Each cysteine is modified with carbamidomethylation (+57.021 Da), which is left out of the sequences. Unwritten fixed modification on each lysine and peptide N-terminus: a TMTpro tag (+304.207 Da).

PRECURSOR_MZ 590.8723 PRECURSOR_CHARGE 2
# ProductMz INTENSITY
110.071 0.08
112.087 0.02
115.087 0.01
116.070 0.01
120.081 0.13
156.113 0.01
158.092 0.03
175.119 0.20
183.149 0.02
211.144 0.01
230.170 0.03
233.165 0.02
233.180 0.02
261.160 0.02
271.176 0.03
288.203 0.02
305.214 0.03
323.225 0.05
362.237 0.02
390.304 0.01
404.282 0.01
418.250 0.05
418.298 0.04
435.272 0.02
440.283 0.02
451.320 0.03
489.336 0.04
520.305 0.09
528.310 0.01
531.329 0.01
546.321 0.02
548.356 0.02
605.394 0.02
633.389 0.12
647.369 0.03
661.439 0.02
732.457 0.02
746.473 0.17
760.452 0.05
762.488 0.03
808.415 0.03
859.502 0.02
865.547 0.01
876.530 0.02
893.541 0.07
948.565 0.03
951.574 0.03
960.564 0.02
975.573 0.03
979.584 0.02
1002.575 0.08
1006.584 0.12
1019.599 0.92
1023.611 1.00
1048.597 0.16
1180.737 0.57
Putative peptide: NTILFLR
ID confidence: 95%
Lower-ranked matches: NTLIFIR (5%)
Molecular formula: C49[13C]7H94N12[15N]2O13 | Matched intensity: 35% | Cleavages seen: 6 of 6 | Observed mass: 1179.730 Da
Ions assigned (best match):
Imm-R-17: 112.087
Imm-F: 120.081
y1-17: 158.092
y1: 175.119
y2-17: 271.176
y2: 288.203
whole tag: 305.214
y3-17: 418.250
y3: 435.272
b2: 520.305
y4-17: 531.329
y4: 548.356
a3: 605.394
b3: 633.389
y5: 661.439
b4: 746.473
y6: 762.488
a5: 865.547
b5: 893.541
p: 1180.737

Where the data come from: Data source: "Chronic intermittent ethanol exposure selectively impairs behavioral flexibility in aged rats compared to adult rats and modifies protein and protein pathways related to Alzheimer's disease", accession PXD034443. Species of origin: Rattus norvegicus. Conditions of this sample: material: hippocampus; time: aged (70 weeks old at start); tmt mix: ethanol gavage and water gavage rats; fraction: 18. The digestion used trypsin. Instrument | Q Exactive HF.